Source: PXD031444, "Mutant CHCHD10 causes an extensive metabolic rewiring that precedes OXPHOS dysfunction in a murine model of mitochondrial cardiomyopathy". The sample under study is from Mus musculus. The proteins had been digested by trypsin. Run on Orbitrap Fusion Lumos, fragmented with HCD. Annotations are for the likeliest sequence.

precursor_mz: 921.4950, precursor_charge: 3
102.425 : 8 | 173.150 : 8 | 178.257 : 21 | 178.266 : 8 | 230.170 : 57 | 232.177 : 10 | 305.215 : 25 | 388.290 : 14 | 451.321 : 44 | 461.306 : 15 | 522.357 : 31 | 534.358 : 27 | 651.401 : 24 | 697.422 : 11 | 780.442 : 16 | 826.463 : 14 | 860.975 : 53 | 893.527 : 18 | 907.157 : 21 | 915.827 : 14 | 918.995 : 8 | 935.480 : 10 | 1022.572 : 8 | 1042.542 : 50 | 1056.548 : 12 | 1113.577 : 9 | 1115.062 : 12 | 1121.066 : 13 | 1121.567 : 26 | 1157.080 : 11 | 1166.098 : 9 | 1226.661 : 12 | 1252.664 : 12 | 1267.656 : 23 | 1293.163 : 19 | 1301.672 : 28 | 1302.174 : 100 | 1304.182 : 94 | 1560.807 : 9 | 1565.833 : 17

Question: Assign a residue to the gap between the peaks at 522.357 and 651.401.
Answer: Here the gap is 129.044, a match for glutamate (E) with its residue mass of 129.043.

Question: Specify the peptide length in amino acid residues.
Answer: Residues: 18.

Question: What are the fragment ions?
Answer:
y1 +K(+304.21): 451.321
y2 +A: 522.357
y3 +E: 651.401
y4 +E: 780.442
y5 +L: 893.527
y6 +E: 1022.572
y8 +TE: 1252.664
y12++: 860.975
y16++: 1115.062
b2 +TK(+304.21): 534.358
b3 +Y: 697.422
b4 +E: 826.463
b6 +TD: 1042.542
b7 +A: 1113.577
b8 +I: 1226.661
b13++: 935.480
b15++ +LE: 1056.548
b16++ +E: 1121.066
precursor-NH3+++: 915.827
whole tag: 305.215
b16++ isotope: 1121.567

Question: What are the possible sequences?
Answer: TK(+304.21)YETDAIQRTEELEEAK(+304.21)
Estimated confidence: confident
Competing matches: none

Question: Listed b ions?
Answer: b2, b3, b4, b6, b7, b8, b13, b15 and b16.